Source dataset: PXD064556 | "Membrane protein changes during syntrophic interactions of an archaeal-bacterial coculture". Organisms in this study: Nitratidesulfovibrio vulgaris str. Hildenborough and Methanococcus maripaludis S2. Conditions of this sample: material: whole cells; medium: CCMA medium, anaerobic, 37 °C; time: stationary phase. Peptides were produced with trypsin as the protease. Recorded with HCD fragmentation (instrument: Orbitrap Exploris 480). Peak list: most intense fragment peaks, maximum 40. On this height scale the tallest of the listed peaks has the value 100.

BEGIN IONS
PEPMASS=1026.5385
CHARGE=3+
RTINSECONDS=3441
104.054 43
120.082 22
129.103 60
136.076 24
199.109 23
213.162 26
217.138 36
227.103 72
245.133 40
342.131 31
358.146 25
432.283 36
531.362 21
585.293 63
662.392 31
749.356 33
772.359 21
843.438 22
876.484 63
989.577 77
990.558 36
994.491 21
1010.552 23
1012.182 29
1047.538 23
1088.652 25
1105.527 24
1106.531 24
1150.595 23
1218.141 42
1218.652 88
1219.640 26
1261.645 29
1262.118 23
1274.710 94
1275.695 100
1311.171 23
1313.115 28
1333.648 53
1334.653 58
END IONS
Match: IMLFDEPTSALDPEMIGEVLDVMVTLAK, probability 90%
Mods: none
Theoretical neutral mass: 3076.5422 Da
Bonds covered: 10 of 27
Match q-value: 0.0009
Source protein: Amino acid ABC transporter, ATP-binding protein (DVU_1236, Q72CP7)
Residues: 164-191
Measured neutral mass: 3076.594 Da
Order not fixed by the main ion series: I1-M2, L3-E6, P7-A10, L11-D12, P13-I16, G17-E18, D21-V22, M23-V24, T25-K28
Assigned peaks: 432.283: y4; 662.392: y6 +MV; 876.484: y8 +DV; 989.577: y9 +L; 1088.652: y10 +V; 1274.710: y12 +GE; 245.133: b2 +IM; 749.356: b6; 1105.527: b10; 1333.648: b12 +LD; 129.103: y1-H2O; 217.138: a2; 342.131: internal DEP; 358.146: internal PEM; 585.293: internal PTSALD; 104.054: Imm-M; 120.082: Imm-F; 1106.531: b10 M+1; 1334.653: b12 M+1